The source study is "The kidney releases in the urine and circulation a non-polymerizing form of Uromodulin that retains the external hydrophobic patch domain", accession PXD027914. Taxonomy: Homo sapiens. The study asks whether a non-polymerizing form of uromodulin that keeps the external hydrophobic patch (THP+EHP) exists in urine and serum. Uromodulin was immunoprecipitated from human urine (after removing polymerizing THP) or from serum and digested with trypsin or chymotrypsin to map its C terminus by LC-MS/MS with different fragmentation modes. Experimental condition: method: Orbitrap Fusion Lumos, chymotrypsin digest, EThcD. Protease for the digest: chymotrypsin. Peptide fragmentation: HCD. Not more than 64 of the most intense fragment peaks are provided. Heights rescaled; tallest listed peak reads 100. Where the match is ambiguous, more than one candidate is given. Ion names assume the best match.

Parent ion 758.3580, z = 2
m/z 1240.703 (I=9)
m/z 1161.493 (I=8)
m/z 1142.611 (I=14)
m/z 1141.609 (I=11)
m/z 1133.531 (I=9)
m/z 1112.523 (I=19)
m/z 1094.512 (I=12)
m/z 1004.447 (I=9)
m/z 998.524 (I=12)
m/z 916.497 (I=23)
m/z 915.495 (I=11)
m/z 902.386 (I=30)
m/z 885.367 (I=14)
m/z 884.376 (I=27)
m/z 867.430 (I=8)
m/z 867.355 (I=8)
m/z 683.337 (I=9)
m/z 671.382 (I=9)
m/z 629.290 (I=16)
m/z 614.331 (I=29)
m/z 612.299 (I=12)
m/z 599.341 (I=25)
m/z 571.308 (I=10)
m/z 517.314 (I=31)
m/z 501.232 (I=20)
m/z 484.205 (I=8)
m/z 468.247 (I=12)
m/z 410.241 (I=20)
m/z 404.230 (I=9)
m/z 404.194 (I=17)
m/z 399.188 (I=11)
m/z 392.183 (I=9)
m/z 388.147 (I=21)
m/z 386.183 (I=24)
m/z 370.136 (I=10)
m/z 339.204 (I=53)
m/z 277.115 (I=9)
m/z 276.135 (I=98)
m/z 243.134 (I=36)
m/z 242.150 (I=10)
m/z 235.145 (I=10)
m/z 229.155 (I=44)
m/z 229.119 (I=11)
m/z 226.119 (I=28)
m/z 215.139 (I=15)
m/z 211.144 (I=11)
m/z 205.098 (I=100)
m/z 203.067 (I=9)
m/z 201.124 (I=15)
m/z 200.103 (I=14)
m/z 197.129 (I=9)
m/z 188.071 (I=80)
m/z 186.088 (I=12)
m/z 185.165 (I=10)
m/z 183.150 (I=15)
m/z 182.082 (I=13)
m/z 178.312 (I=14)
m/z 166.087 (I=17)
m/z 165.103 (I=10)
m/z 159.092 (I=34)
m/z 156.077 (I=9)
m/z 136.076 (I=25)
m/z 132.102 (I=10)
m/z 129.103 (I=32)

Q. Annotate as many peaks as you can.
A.
  205.098 y1 +W
  276.135 y2 +A
  404.194 y3 +Q
  614.331 y5 +PI
  203.067 b2 +SD
  388.147 b4 +GQ
  501.232 b5 +L
  629.290 b6 +Q
  902.386 b9 +EGS
  1112.523 b11 +PI
  386.183 y3-18
  370.136 b4-18
  484.205 b5-17
  884.376 b9-18
  885.367 b9-17
  1094.512 b11-18
  339.204 PIQ internal
  410.241 PIQA internal
  159.092 imm. W

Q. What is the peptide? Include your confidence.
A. SDGQLQEGSPIQAW (prob. 99%)

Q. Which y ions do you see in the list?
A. y1, y2, y3 and y5.